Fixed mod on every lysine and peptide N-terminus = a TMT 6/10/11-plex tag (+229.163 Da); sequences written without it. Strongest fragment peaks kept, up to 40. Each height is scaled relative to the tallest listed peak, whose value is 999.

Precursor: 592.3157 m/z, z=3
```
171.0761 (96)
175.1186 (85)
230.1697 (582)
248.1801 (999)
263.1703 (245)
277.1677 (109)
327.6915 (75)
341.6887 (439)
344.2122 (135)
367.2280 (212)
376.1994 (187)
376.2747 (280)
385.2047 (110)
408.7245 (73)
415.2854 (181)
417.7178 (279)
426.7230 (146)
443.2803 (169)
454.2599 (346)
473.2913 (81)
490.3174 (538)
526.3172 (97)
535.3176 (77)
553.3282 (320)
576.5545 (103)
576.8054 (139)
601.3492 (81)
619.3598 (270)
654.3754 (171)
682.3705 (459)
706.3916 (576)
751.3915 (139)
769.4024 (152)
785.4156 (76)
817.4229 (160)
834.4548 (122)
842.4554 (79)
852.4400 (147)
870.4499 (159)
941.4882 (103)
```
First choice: HSVESTAQSENK
Conf.: very high
Chemical formula: C68[13C]8H125N19[15N]2O27; Theoretical neutral mass: 1773.9263 Da; Precursor mass error: -0.6 ppm; Cleavages seen: 11 of 11; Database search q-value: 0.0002; Taxon: Drosophila melanogaster; Neutral mass: 1773.925 Da; Order taken from the database: none
Fragment matches:
- 376.2747: y1
- 490.3174: y2
- 619.3598: y3
- 706.3916: y4
- 834.4548: y5
- 367.2280: b1
- 454.2599: b2
- 553.3282: b3
- 277.1677: b3^2+
- 682.3705: b4
- 341.6887: b4^2+
- 769.4024: b5
- 385.2047: b5^2+
- 870.4499: b6
- 941.4882: b7
- 473.2913: y2-NH3
- 601.3492: y3-H2O
- 817.4229: y5-NH3
- 408.7245: y5-H2O^2+
- 535.3176: b3-H2O
- 751.3915: b5-H2O
- 376.1994: b5-H2O^2+
- 852.4400: b6-H2O
- 426.7230: b6-H2O^2+
- 654.3754: a4
- 842.4554: a6
- 230.1697: whole tag

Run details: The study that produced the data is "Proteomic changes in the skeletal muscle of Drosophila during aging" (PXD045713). Organism(s): Drosophila melanogaster. Sample details: run type: fraction series; strain: w1118; material: thorax (skeletal muscle), male; mixed conditions: age 1 week and 8 weeks; fraction: 1. The digest was prepared with trypsin. MS instrument: Orbitrap Fusion | fragmentation: HCD.